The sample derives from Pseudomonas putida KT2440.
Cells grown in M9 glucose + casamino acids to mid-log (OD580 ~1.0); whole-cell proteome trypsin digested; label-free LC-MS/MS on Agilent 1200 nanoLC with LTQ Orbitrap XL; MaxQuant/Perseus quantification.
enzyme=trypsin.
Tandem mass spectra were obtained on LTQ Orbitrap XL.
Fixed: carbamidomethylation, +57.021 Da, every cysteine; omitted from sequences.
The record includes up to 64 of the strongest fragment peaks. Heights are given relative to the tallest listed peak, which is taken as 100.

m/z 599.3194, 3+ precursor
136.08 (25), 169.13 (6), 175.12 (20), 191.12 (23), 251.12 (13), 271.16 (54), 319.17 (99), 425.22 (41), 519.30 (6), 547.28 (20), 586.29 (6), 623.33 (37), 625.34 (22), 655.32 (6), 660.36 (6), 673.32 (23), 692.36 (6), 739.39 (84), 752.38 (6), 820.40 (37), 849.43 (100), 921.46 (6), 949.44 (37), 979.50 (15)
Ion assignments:
immonium Y 136.08
y1+ 175.12
b4++ 271.16
y3+ 319.17
y5+ 547.28
b10++ 625.34
b12++ 739.39
Top hit: RLRDEFGVYLIDSGR
How sure: about even, 45%
Next best: RLRDEFGVYIIDSGR - about even, 45%
The sequence fits with Ile and with Leu.
Observed mass: 1794.936 Da